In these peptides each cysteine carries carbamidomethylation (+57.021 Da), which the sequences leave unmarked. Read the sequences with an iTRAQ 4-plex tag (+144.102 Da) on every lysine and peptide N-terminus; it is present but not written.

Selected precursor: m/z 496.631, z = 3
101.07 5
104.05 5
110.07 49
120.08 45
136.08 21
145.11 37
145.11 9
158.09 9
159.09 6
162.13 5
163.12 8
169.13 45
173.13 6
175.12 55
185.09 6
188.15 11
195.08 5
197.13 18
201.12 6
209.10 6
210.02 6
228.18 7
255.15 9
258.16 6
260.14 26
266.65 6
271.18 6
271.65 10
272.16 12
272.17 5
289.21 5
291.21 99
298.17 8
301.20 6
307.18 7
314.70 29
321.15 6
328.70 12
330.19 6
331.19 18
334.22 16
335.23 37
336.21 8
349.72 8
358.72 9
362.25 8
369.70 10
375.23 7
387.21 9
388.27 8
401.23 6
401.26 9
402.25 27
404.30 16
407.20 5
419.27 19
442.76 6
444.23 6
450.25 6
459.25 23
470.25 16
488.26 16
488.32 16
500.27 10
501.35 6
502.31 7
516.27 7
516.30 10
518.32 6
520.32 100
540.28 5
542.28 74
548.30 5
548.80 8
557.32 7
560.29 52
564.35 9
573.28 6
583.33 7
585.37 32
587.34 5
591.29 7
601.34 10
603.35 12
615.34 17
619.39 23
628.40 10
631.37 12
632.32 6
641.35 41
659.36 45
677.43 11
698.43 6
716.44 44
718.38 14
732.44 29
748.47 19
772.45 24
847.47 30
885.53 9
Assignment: WQTVLPVTQK - 99%
PTMs: only the fixed ones
Calculated monoisotopic mass: 1486.8751 Da
Cleavages seen: 9 of 9
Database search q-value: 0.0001
Interpreted peaks: 101.07 Imm-Q; 145.11 cleaved tag; 159.09 Imm-W; 291.21 y1; 298.17 int(PVT); 331.19 b1; 349.72 y5-H2O^2+; 358.72 y5^2+; 401.26 y2-H2O; 402.25 y2-NH3; 419.27 y2; 459.25 b2; 502.31 y3-H2O; 520.32 y3; 542.28 b3-H2O; 560.29 b3; 619.39 y4; 631.37 a4; 641.35 b4-H2O; 659.36 b4; 698.43 y5-H2O; 716.44 y5; 772.45 b5

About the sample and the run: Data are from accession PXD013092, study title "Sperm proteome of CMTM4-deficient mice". The sample is from Mus musculus. Sample conditions: material: sperm; itraq mix: Cmtm4 knockout and wild type. For digestion, trypsin was used. Instrument of acquisition: Q Exactive.